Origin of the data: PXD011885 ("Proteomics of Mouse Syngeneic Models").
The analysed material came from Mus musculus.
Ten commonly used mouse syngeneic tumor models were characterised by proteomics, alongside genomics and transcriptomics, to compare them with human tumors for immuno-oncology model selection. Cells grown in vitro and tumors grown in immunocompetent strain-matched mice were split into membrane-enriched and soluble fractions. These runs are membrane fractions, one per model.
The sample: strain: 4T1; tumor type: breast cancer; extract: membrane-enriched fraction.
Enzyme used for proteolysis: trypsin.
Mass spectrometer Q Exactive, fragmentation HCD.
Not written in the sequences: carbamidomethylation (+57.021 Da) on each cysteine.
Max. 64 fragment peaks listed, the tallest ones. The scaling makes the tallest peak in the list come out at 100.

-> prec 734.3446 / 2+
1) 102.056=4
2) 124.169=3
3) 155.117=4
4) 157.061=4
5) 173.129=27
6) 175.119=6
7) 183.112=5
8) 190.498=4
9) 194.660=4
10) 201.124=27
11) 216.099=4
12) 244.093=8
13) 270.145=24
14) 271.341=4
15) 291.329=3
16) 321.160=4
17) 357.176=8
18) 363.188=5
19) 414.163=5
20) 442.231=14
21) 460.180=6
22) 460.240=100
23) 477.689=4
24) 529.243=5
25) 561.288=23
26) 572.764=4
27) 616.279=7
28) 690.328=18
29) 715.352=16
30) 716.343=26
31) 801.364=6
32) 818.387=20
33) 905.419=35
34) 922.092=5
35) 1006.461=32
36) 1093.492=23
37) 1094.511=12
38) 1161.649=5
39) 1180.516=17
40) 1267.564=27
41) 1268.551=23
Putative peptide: LSSSSTSQETPSEK
Confidence: 99%
Molecular formula: C58H98N16O28; Bond coverage: 10 of 13; Organism: Mus musculus; Order not fixed by the main ion series: L1-S2, S12-K14
Annotation:
y3: 363.19
y4: 460.24
y5: 561.29
y6: 690.33
y7: 818.39
y8: 905.42
y9: 1006.46
y10: 1093.49
y11: 1180.52
y12: 1267.56
b2: 201.12
y4-H2O: 442.23
y7-NH3: 801.36
b2-H2O: 183.11
b3-H2O: 270.15
b4-H2O: 357.18
a2: 173.13
int. SQ: 216.10
Imm-E: 102.06